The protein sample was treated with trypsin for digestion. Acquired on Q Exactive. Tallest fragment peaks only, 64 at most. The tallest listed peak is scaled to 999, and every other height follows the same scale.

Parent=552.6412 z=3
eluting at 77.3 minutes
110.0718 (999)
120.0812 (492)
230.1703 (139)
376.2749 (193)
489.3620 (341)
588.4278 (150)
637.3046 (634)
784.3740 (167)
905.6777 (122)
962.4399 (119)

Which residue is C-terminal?
K, that is, lysine.

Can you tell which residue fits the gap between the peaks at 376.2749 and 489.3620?
The step is 113.0871; leucine or isoleucine (L/I) has residue mass 113.0841 and matches it.

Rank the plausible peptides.
[TMT6plex]-YEDFFHVIK[TMT6plex]
Match confidence: 99%

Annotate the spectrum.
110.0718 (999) [imm H]
120.0812 (492) [imm F]
230.1703 (139) [cleaved tag]
376.2749 (193) [y1]
489.3620 (341) [y2]
588.4278 (150) [y3]
637.3046 (634) [b3]
784.3740 (167) [b4]
905.6777 (122) [n/a]
962.4399 (119) [n/a]